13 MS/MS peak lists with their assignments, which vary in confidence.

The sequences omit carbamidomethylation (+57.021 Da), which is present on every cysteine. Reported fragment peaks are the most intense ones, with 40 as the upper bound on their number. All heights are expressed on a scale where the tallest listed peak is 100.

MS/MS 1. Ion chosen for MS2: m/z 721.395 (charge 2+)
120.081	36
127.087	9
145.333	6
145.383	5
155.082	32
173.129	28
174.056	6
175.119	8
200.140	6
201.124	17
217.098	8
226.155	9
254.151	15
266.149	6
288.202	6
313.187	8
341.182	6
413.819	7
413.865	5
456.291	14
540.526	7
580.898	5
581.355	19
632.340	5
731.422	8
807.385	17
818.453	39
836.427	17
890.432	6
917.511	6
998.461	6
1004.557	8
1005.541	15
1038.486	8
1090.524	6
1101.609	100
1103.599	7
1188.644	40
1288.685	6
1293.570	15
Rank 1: GPVSPSVSFQPLAR
Confidence: very strong, 99%
Runners-up: none
Protein: Mitochondrial antiviral-signaling protein (MAVS, Q7Z434)
Peak labels:
mz,ion
120.081,Imm-F
127.087,a2
155.082,b2
175.119,y1
226.155,a3
254.151,b3
313.187,a4
341.182,b4
456.291,y4
731.422,y6
818.453,y7
1004.557,y9
1101.609,y10
1188.644,y11

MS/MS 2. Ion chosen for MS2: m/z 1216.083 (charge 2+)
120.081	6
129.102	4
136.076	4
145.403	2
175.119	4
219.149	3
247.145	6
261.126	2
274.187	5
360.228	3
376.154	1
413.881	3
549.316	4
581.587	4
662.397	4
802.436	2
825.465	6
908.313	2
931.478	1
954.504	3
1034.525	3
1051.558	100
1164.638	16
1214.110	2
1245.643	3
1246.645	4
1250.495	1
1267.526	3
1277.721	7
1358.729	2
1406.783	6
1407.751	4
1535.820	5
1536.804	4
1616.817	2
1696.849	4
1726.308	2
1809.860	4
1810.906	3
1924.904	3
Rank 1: VFIM(+15.99)DNCEELIPEYLNFIR
Confidence: very strong, 99%
Runners-up: none
Protein: Heat shock protein HSP 90-alpha (HSP90AA1, P07900)
Peak labels:
mz,ion
120.081,Imm-F
136.076,Imm-Y
175.119,y1
219.149,a2
247.145,b2
261.126,int IM(+15.99)
360.228,b3
376.154,int IM(+15.99)D
549.316,y4
662.397,y5
825.465,y6
954.504,y7
1034.525,y8-NH3
1051.558,y8
1164.638,y9
1250.495,b10-NH3
1267.526,b10
1277.721,y10
1406.783,y11
1535.820,y12
1809.860,y14
1924.904,y15

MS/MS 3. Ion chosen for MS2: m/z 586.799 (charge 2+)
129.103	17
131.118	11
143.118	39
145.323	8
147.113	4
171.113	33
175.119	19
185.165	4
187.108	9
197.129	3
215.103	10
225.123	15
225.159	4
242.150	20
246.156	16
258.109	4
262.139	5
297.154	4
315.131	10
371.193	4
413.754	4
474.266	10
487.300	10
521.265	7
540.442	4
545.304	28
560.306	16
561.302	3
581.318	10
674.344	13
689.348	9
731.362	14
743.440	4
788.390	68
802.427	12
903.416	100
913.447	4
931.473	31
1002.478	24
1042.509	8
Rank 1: GLVDGGEAVEAR
Confidence: very strong, 99%
Runners-up: none
Protein: Cingulin (CGN, Q9P2M7)
Peak labels:
mz,ion
143.118,a2
171.113,b2
175.119,y1
187.108,int VD-CO
215.103,int VD
246.156,y2
258.109,int GEA
315.131,int GGEA
371.193,int AVEA
474.266,y4
545.304,y5
674.344,y6
731.362,y7
788.390,y8
903.416,y9
1002.478,y10

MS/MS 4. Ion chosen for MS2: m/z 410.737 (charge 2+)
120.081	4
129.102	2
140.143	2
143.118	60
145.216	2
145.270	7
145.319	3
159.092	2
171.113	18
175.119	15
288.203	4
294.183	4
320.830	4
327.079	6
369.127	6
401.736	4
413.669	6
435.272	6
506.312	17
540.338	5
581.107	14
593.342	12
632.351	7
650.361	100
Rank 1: GLGSAFLR
Confidence: very strong, 99%
Runners-up: none
Protein: Mitochondrial ribosome-associated GTPase 2 (MTG2, Q9H4K7)
Peak labels:
mz,ion
120.081,Imm-F
143.118,a2
171.113,b2
175.119,y1
288.203,y2
401.736,p-H2O++
435.272,y3
506.312,y4
593.342,y5
632.351,y6-H2O
650.361,y6

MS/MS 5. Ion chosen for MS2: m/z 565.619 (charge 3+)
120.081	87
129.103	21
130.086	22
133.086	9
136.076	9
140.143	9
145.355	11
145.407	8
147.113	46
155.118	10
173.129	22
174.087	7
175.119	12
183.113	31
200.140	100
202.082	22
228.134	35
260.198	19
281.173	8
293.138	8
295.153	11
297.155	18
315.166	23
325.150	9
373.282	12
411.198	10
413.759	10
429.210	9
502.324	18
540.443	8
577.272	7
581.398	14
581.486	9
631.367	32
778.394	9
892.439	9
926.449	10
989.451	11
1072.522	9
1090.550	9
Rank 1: NLNSLFNNM(+15.99)EELIK
Confidence: very strong, 99%
Runners-up: none
Protein: Kinesin-like protein KIF11 (KIF11, P52732)
Peak labels:
mz,ion
120.081,Imm-F
129.103,y1-H2O
130.086,y1-NH3
147.113,y1
174.087,int NS-CO
200.140,a2
202.082,int NS
228.134,b2
260.198,y2
297.155,int LNS-H2O
315.166,int LNS
325.150,b3-NH3
373.282,y3
411.198,b4-H2O
429.210,b4
502.324,y4
631.367,y5
778.394,y6
892.439,y7
989.451,y8-NH3

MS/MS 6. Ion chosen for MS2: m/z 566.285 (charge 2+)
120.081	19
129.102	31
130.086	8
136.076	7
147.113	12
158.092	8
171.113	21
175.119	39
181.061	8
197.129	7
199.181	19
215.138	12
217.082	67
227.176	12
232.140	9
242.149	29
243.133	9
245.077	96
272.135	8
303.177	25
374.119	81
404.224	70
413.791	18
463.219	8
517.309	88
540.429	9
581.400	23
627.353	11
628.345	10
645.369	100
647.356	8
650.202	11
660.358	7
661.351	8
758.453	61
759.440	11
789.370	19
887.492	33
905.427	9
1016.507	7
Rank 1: DEELWRQR
Confidence: strong, 90%
Runners-up: none
Protein: Trichohyalin (TCHH, Q07283)
Peak labels:
mz,ion
158.092,y1-NH3
175.119,y1
215.138,int EL-CO
217.082,a2
243.133,int EL
245.077,b2
303.177,y2
374.119,b3
645.369,y4
758.453,y5
887.492,y6
1016.507,y7

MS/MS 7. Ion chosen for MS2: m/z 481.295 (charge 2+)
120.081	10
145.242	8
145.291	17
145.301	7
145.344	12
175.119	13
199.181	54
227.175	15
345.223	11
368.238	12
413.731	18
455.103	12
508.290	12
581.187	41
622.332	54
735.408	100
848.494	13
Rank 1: LLLNYAVR
Confidence: very strong, 99%
Runners-up: none
Protein: Polyribonucleotide 5'-hydroxyl-kinase Clp1 (CLP1, Q92989)
Peak labels:
mz,ion
175.119,y1
199.181,a2
227.175,b2
345.223,y3
508.290,y4
622.332,y5
735.408,y6
848.494,y7

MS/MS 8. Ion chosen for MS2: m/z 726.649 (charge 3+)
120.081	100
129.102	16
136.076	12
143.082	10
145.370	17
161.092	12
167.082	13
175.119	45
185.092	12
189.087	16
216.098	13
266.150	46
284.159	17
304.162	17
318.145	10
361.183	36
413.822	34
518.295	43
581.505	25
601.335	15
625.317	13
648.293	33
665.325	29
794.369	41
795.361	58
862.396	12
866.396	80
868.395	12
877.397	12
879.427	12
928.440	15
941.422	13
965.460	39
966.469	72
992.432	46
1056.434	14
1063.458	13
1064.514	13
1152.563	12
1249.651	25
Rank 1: STFTDSQLGNADM(+15.99)EM(+15.99)TLER
Confidence: strong, 90%
Runners-up: none
Protein: Plakophilin-2 (PKP2, Q99959)
Peak labels:
mz,ion
120.081,Imm-F
161.092,a2
175.119,y1
189.087,b2
304.162,y2
318.145,b3-H2O
518.295,y4
601.335,y5-CH4SO
648.293,y5-NH3
665.325,y5
794.369,y6
862.396,b8-H2O
992.432,y8-CH4SO
1056.434,y8

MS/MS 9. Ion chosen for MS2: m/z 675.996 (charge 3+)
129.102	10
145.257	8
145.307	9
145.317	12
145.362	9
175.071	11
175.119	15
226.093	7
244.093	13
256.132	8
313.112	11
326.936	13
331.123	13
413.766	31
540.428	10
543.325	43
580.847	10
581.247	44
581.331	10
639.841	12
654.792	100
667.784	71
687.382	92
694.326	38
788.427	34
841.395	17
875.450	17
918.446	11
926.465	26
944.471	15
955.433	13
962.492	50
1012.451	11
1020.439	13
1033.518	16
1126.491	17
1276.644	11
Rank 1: SSSSVSSQGSVASSTGSPASIR
Confidence: strong, 90%
Runners-up: none
Protein: Protein FAM83D (FAM83D, Q9H4H8)
Peak labels:
mz,ion
175.071,b2
175.119,y1
244.093,b3-H2O
331.123,b4-H2O
543.325,y5
687.382,y7
788.427,y8
875.450,y9
926.465,y20++
944.471,y10-H2O
962.492,y10
1033.518,y11
1276.644,y14

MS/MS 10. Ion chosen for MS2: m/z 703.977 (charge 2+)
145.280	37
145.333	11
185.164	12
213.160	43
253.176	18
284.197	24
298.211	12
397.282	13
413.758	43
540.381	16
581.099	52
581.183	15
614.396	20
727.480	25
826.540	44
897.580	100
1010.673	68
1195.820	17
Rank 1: VLALIAVIVAGIVR
Confidence: very strong, 99%
Runners-up: none
Protein: Y+L amino acid transporter 1 (SLC7A7, Q9UM01)
Peak labels:
mz,ion
185.164,a2
213.160,b2
284.197,b3
298.211,int LAL
397.282,b4
614.396,y6
727.480,y7
826.540,y8
897.580,y9
1010.673,y10

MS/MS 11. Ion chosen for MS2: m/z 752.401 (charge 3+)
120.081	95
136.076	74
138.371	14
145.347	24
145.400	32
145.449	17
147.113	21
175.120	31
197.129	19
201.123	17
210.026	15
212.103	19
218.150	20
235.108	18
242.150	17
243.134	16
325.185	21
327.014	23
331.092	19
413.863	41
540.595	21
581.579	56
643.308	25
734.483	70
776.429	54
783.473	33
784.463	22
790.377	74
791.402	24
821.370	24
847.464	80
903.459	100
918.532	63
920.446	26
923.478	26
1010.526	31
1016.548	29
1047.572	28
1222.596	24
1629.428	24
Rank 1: LPM(+15.99)DGLFLIQTYAGM(+15.99)LQLAK
Confidence: strong, 90%
Runners-up: none
Protein: Cadherin-17 (CDH17, Q12864)
Peak labels:
mz,ion
120.081,Imm-F
136.076,Imm-Y
147.113,y1
201.123,y2-NH3
218.150,y2
235.108,int YA
242.150,int IQ
643.308,b6
776.429,y7
783.473,y8-CH4SO
790.377,b7
847.464,y8
903.459,b8
1010.526,y9
1016.548,b9
1047.572,y10-CH4SO
1222.596,y11-NH3

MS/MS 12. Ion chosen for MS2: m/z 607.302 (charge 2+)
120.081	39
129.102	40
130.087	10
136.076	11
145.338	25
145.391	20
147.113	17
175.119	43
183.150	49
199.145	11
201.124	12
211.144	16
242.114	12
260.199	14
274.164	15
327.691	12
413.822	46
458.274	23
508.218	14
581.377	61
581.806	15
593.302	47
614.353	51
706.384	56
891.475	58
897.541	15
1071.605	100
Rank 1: none found

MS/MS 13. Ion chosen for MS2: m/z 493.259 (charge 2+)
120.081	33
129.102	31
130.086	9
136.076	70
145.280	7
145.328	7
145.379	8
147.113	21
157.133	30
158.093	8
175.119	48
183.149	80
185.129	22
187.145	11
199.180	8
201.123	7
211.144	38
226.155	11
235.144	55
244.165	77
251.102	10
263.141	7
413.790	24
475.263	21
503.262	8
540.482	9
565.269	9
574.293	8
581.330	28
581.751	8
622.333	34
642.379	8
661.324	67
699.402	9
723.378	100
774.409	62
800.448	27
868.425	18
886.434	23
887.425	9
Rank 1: VYTFNSVR
Confidence: strong, 90%
Runners-up: none
Peak labels:
mz,ion
120.081,Imm-F
136.076,Imm-Y
158.093,y1-NH3
175.119,y1
235.144,a2
263.141,b2
475.263,y4
622.333,y5
723.378,y6
868.425,y7-H2O

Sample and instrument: Species of origin: Homo sapiens. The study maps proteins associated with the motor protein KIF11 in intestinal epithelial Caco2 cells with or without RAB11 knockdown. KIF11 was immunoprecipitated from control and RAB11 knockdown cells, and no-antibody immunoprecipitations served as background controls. Anti-KIF11 immunoprecipitation with protein G agarose; SDS-PAGE, Sypro Ruby/Coomassie staining, gel slices pooled into high and low molecular weight samples; in-gel trypsin digestion, C18 desalting; LC-MS/MS on Q Exactive HF. Recorded for this sample: strain: Caco2; material: cell lysate immunoprecipitate; genotype: control; treatment: anti-KIF11 immunoprecipitation. The protein sample was treated with trypsin for digestion. Note that the data were acquired on Q Exactive HF with HCD fragmentation.